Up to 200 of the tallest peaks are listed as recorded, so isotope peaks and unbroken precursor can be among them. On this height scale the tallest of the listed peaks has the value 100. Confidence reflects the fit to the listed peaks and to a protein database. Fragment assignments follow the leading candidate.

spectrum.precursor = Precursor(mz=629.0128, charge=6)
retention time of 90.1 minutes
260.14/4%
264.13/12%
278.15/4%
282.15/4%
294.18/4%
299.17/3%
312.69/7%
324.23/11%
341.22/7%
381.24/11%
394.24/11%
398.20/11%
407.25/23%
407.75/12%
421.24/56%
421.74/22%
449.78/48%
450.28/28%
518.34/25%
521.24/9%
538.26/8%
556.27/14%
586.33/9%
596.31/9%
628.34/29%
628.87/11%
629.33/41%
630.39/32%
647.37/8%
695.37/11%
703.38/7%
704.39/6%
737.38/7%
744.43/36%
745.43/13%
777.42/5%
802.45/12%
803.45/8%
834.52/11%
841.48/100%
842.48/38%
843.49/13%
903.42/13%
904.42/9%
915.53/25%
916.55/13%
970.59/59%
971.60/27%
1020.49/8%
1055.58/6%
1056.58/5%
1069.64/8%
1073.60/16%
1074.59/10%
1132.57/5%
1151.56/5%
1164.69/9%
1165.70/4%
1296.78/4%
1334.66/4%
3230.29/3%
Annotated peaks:
841.48 y9
421.24 y9++
842.48 y9 isotope
744.43 y8
518.34 int PPPLL
421.74 y9++ isotope
1073.60 b11
556.27 b6
745.43 y8 isotope
843.49 y9 2nd isotope
324.23 int PLL
1164.69 y12
647.37 y7
538.26 b6-H2O
1055.58 b11-H2O
1056.58 b11-H2O isotope
1165.70 y12 isotope
Ranking:
1. ASPATQPPPLLPPSTPGPDATVVGSAPTPLLPPSATAAVK [60%]
Observed mass: 3768.033 Da

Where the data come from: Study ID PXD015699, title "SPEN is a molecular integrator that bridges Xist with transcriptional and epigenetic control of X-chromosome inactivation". Organism(s): Mus musculus. Sample conditions: material: nuclear extract; extract: GFP-trap immunoprecipitate. Digestion was done with trypsin. The peptide ions were fragmented by HCD; the mass spectrometer was Q Exactive HF-X.